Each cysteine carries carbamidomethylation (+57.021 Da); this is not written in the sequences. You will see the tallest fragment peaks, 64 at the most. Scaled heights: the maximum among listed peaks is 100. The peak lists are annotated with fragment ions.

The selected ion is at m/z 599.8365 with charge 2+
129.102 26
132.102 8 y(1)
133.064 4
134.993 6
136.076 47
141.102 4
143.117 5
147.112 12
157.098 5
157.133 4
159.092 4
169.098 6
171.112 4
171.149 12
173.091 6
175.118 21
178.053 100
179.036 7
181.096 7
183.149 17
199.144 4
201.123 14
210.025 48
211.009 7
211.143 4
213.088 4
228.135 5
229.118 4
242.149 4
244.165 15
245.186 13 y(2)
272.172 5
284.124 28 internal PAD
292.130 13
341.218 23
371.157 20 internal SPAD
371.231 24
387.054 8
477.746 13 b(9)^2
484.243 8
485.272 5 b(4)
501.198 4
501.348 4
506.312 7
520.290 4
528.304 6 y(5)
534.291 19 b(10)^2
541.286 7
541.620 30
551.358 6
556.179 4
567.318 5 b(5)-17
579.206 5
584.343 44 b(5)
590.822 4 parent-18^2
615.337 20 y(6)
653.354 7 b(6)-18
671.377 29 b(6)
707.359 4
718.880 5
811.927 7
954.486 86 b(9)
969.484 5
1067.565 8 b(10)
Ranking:
1. KENLVSPADIL 98%
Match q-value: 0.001; Source protein: Uncharacterized protein (DDB_G0290885, Q54FF8); Protein's organism: Dictyostelium discoideum; Observed mass: 1197.658 Da; Residues whose order the peaks leave open: K1-L4, P7-D9

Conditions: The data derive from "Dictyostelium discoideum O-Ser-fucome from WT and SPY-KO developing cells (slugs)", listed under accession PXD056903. Derived from Dictyostelium discoideum. Digestion protease: trypsin. Measured on Q Exactive Plus (HCD).